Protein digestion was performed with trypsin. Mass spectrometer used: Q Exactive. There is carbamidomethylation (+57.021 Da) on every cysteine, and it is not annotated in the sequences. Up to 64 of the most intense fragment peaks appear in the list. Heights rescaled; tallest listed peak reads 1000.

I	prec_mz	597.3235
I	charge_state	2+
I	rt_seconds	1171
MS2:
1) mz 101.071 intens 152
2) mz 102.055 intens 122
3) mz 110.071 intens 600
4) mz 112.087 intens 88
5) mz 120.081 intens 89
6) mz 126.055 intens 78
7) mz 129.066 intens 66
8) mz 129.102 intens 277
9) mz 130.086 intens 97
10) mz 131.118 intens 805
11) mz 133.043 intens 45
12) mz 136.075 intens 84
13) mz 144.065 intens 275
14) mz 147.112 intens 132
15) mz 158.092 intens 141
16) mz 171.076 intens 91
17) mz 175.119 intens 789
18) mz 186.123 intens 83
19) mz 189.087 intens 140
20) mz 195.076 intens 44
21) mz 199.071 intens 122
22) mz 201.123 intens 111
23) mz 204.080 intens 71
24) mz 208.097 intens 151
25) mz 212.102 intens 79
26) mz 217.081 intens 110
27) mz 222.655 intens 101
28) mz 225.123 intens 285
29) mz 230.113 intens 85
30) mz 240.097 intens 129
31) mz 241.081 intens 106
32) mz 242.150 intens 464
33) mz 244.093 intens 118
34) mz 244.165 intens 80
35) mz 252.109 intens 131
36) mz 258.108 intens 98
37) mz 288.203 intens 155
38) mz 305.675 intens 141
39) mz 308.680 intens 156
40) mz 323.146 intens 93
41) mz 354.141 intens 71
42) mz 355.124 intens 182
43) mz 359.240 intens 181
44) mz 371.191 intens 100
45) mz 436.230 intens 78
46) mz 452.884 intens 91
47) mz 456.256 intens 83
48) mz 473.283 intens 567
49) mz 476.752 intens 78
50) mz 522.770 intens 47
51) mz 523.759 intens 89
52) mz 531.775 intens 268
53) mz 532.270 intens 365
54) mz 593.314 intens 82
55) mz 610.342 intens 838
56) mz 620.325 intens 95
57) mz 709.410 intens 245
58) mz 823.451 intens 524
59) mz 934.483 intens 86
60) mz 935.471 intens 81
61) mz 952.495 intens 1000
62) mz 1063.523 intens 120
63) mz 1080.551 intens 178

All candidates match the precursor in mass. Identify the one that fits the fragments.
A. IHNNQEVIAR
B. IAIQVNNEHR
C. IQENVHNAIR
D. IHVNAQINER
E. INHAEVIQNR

Final answer: C, IQENVHNAIR. Matched b and y fragment ions: 3 for A, 2 for B, 13 for C, 2 for D and 3 for E.

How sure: 99%
Interpreted peaks: 952.495 (y8); 610.342 (y5); 175.119 (y1); 110.071 (imm. H); 473.283 (y4); 823.451 (y7); 242.150 (b2); 532.270 (y9-NH3++); 225.123 (b2-NH3); 531.775 (y9-H2O++); 709.410 (y6); 359.240 (y3); 1080.551 (y9); 288.203 (y2); 101.071 (imm. Q); 158.092 (y1-NH3); 305.675 (y5++); 252.109 (internal HN); 240.097 (internal QE-H2O); 102.055 (imm. E); 1063.523 (y9-NH3); 244.093 (internal EN); 371.191 (b3); 258.108 (internal QE); 323.146 (internal HNA); 112.087 (imm. R-NH3); 934.483 (y8-H2O); 230.113 (internal QE-CO); 456.256 (y4-NH3); 593.314 (y5-NH3); 935.471 (y8-NH3); 436.230 (internal HNAI); 476.752 (y8++)